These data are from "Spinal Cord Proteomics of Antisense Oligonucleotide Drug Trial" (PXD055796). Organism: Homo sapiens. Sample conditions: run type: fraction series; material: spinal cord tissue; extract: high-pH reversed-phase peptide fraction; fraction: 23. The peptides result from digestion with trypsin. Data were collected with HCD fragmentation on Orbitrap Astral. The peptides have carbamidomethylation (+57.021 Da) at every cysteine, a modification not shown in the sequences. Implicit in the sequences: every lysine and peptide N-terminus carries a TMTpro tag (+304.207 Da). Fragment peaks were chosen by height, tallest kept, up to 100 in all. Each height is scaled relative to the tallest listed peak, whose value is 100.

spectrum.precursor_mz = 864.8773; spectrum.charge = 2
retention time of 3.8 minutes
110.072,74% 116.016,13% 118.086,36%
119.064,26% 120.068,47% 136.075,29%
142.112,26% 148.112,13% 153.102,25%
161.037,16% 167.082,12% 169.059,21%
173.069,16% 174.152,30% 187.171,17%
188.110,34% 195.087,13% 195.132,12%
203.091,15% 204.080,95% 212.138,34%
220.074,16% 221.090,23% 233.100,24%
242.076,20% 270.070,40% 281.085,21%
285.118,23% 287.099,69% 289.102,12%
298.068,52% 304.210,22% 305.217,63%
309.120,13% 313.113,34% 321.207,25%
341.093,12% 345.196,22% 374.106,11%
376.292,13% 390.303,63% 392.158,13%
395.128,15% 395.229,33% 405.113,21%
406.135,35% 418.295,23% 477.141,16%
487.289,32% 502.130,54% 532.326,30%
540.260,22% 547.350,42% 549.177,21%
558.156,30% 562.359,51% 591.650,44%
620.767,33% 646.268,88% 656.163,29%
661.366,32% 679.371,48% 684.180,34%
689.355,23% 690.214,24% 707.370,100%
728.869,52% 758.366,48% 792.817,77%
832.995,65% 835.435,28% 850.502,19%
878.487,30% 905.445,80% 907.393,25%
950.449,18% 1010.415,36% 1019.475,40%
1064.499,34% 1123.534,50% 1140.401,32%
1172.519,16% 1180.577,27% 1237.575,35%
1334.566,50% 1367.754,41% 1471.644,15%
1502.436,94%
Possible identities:
- IECQDNGDGSCAV - 0.70
Measured neutral mass: 1727.740 Da
Fragment matches: y1 (118.086), cleaved tag (305.217), a1 (390.303), b1 (418.295), b2 (547.350), a3 (679.371), b3-H2O (689.355), b3 (707.370), b4 (835.435), b5 (950.449), b6 (1064.499)